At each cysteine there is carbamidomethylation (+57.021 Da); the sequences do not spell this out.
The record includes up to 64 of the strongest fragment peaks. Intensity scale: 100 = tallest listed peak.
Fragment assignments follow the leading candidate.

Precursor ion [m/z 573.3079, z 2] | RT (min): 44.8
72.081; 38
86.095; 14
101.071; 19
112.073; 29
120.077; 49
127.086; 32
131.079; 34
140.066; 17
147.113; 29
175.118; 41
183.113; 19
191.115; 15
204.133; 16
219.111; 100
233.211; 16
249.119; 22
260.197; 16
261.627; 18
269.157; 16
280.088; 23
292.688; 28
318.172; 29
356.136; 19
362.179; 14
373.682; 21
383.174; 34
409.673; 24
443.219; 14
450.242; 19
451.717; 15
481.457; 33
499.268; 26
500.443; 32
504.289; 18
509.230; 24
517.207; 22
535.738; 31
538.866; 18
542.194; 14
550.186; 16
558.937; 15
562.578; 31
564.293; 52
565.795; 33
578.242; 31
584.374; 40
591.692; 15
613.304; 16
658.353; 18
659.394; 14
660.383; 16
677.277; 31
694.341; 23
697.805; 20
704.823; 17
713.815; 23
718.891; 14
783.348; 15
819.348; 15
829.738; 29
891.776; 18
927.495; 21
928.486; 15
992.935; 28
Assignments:
y1+ +K 147.11
y2+ +L 260.20
y6+ 584.37
y6++ 292.69
y10+ 927.50
b2+ +FA 219.11
a2+ 191.12
prec-H2O++ 564.29
imm(V) 72.08
imm(L/I) 86.10
Ranked matches:
- FAGNGDPVAGLK | strong
Modified residues: none
Theoretical neutral mass: 1144.5877 Da
Error: +11.8 ppm
Bonds covered: 4 of 11
Protein match: Fructose-bisphosphate aldolase (fba, I3R4V5)
Location: 59-70
Precursor neutral mass: 1144.601 Da
Order taken from the database: F1-A2, G3-D6, P7-G10

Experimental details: The material is from Haloferax mediterranei ATCC 33500. Sample conditions: strain: R-4 (ATCC 33500); material: membrane fraction (detergent micelles); genotype: wild type; treatment: anaerobic with 50 mM nitrate (denitrifying); time: 6 days anaerobic incubation; medium: 20% salt water with 0.5% yeast extract; extract: Triton X-100 solubilised membrane proteins; method: reversed-phase peptide LC, positive ESI QTOF, Auto MS/MS. Protease for the digest: trypsin. Fragmentation = CID.